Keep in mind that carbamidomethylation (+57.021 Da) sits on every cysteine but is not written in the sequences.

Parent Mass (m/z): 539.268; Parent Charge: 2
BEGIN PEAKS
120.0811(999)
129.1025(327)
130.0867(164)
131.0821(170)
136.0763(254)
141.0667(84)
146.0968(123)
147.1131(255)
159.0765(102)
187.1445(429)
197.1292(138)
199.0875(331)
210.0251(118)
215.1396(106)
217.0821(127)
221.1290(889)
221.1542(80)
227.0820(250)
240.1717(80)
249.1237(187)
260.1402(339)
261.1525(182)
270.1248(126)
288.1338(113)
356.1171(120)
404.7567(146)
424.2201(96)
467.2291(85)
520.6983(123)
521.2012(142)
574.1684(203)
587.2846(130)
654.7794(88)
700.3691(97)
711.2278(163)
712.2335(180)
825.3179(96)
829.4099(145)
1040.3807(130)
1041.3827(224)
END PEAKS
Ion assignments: 147.1131 y1, 424.2201 y3, 587.2846 y4, 700.3691 y5, 829.4099 y6, 249.1237 b2, 129.1025 y1-H2O, 130.0867 y1-NH3, 221.1290 a2, 120.0811 imm F, 136.0763 imm Y
Candidates, best first:
#1 TFELYYNK, probability 0.99
Theoretical neutral mass: 1076.5179 Da
Share of listed intensity explained: 44%
Bond coverage: 5 of 7
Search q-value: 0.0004

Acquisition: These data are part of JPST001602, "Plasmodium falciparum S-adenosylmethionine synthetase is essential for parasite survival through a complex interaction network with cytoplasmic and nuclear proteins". Sample conditions: organism: Plasmodium falciparum; strain: NF54; extract: streptavidin pull-down of biotinylated proteins; method: nanoLC-MS/MS Orbitrap Exploris 480 DDA positive mode. The protein sample was treated with trypsin for digestion. The fragments were produced by HCD.